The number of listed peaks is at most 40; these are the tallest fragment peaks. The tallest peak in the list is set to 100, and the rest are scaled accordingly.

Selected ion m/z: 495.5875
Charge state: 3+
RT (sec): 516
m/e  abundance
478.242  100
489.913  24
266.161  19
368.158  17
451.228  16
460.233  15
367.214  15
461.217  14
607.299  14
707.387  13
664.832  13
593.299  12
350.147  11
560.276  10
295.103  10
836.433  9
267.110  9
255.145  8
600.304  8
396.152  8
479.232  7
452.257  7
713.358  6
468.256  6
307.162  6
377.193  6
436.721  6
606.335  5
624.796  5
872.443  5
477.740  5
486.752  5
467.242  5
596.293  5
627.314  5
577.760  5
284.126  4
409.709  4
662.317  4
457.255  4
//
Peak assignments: 457.255 y5, 872.443 y10, 436.721 y10^2, 600.304 y14^2, 664.832 y15^2, 307.162 b6^2, 607.299 b14^2, 255.145 y2-NH3, 596.293 b6-NH3, 489.913 p-NH3^3
Peptide candidates:
1. REGGGRPGGGFGGAPR [0.90]
PTMs: none
Formula: C61H97N25O19
Calculated mass: 1483.7393 Da
Intensity explained: 21%
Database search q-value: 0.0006
Protein match: DUF2058 family protein (MXAN_1417, Q1DCE9)
Precursor neutral mass: 1483.741 Da

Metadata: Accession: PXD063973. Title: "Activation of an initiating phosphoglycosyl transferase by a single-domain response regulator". organism=Myxococcus xanthus DK 1622. Protease used: trypsin. MS2 spectra: HCD, acquired on Orbitrap Exploris 480.